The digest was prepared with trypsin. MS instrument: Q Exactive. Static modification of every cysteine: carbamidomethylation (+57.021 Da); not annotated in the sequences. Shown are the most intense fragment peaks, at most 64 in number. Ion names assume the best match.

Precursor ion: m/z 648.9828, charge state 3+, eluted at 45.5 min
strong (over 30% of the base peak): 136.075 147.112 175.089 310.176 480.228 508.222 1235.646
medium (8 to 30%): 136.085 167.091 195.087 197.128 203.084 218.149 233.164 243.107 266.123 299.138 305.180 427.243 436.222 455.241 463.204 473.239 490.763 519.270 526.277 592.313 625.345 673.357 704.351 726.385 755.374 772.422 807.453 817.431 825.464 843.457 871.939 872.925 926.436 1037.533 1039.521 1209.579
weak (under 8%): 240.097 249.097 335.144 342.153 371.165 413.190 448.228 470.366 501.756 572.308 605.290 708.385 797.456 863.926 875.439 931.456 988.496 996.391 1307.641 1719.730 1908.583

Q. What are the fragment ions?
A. 147.112 is y1, 218.149 is y2, 305.180 is y3, 436.222 is y4, 592.313 is y6, 755.374 is y7, 926.436 is y9, 1039.521 is y10, 1235.646 is y12, 871.939 is y17²⁺, 203.084 is b2, 175.089 is a2, 197.128 is int. PV, 243.107 is int. GGQ, 266.123 is int. QH, 371.165 is int. GGQQ, 136.075 is Y immonium

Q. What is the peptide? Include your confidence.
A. AMGGQQHPVLGNYGVMSAK (almost certain, 99%)
Likely interfering peptide: IFGHAVTVYYK (2+, m/z 649.35): 310.176 is y2, 455.241 is b4, 473.239 is y3, 526.277 is b5, 572.308 is y4, 625.345 is b6, 673.357 is y5, 772.422 is y6, 825.464 is b8, 843.457 is y7, 1037.533 is y9